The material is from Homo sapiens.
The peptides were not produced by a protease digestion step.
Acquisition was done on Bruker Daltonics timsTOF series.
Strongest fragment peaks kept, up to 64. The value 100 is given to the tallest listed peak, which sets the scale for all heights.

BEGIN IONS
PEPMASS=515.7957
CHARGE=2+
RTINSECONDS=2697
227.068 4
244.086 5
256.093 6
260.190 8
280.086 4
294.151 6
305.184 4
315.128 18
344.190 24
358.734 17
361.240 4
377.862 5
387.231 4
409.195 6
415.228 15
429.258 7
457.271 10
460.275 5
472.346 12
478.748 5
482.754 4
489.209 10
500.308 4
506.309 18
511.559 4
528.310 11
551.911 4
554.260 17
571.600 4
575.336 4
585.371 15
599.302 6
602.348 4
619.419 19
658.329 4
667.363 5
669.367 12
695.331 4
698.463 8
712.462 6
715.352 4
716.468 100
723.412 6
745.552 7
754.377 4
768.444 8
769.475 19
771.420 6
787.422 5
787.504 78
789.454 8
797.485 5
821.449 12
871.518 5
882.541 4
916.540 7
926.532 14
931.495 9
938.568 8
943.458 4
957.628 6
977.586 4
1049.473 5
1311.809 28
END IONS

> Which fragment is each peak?
y6+ 716.47, y7+ 787.50, internal PFV 344.19, y5+ 619.42, b3+ 315.13, y6++ 358.73, internal PFVLK 585.37, internal APFV 415.23, y4+ 472.35, internal PFVL 457.27, y2+ 260.19, y8+ 916.54, b7+ 771.42, b2+ 244.09, b7-NH3+ 754.38, b2-NH3+ 227.07, b6+ 658.33

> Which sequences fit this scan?
#1 NEAPFVLKL	0.99